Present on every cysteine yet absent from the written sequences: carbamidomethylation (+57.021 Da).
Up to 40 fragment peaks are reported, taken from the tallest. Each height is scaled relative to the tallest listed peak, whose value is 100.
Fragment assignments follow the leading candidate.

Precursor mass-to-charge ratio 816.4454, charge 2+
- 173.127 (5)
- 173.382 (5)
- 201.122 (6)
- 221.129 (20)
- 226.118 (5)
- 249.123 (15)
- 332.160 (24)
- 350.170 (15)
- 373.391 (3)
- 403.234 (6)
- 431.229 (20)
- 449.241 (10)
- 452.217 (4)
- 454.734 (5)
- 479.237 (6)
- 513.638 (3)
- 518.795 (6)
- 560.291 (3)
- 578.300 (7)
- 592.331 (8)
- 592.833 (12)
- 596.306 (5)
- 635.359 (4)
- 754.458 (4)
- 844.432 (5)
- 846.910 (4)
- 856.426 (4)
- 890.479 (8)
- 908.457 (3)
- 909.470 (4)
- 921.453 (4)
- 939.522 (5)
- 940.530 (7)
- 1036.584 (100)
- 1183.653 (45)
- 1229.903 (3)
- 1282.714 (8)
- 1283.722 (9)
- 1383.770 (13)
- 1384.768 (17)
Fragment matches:
- internal TV-CO, 173.127
- internal TV, 201.122
- a2, 221.129
- b2, 249.123
- b3-H2O, 332.160
- b3, 350.170
- b4-H2O, 431.229
- b4, 449.241
- y9++, 518.795
- b5-H2O, 578.300
- y10++, 592.331
- b5, 596.306
- y6, 754.458
- y8, 939.522
- y9, 1036.584
- y10, 1183.653
- y11, 1282.714
- y11 M+1, 1283.722
- y12, 1383.770
- y12 M+1, 1384.768
Peptide call: TFTVFPGQLFSLFK
How sure: 0.90
Modified residues: none; Molecular formula: C82H118N16O19; Theoretical neutral mass: 1630.8759 Da; Precursor error: +0.2 ppm; Bonds covered: 6 of 13; Protein match: Leucine-specific-binding protein (livK, A0A0D8FQH3); Species: Ferrimicrobium acidiphilum; Observed mass: 1630.876 Da

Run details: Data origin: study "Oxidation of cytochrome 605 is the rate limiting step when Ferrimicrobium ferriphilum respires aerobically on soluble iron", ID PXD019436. The material is from Ferrimicrobium acidiphilum DSM 19497. Recorded for this sample: strain: DSM 19497; material: cells. Digestion: trypsin. Measured on Orbitrap Fusion (HCD).